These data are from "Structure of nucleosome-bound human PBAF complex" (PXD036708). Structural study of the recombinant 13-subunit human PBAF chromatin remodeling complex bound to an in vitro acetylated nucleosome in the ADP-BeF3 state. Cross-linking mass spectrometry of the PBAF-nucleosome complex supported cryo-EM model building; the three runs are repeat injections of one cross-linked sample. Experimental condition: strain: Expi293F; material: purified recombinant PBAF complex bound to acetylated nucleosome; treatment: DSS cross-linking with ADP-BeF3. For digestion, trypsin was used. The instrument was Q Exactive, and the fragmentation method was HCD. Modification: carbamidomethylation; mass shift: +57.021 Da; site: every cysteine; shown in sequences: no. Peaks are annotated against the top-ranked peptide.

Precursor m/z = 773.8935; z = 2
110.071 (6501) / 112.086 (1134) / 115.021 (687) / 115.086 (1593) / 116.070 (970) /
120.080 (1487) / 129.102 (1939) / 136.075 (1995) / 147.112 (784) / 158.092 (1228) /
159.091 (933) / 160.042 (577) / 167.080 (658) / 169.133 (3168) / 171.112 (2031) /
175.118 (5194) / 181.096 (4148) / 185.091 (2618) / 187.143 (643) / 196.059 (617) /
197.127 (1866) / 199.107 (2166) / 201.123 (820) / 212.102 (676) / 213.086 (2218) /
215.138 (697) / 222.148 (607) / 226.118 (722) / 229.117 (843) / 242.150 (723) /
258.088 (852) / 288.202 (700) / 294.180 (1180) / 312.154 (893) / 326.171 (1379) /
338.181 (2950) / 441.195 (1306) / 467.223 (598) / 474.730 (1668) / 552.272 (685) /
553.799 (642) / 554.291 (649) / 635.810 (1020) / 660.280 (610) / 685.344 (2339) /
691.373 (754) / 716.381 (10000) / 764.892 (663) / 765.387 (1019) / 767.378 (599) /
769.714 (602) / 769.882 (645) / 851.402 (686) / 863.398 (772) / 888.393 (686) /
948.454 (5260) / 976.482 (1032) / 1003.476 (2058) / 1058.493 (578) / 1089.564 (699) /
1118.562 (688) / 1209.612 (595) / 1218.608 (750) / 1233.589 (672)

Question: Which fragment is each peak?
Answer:
mz,ion
716.38,y11++
175.12,y1+
338.18,y2+
185.09,a2+
213.09,b2+
136.08,imm(Y)
326.17,PVE internal
441.20,b4+
158.09,y1-NH3+
112.09,imm(R-NH3)
976.48,y7-NH3+
765.39,p-NH3++
312.15,b3+
863.40,y6-NH3+
1218.61,y9-NH3+
1089.56,y8-NH3+
764.89,p-H2O++
553.80,y8++
467.22,y3+
1209.61,b10+

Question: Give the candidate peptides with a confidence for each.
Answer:
- DPVEILQEREYR (prob. 0.99)

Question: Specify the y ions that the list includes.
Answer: y1, y2, y3, y8 and y11.

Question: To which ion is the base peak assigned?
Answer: m/z 716.381 = y11++; the last 11 residues (PVEILQEREYR), charge 2+.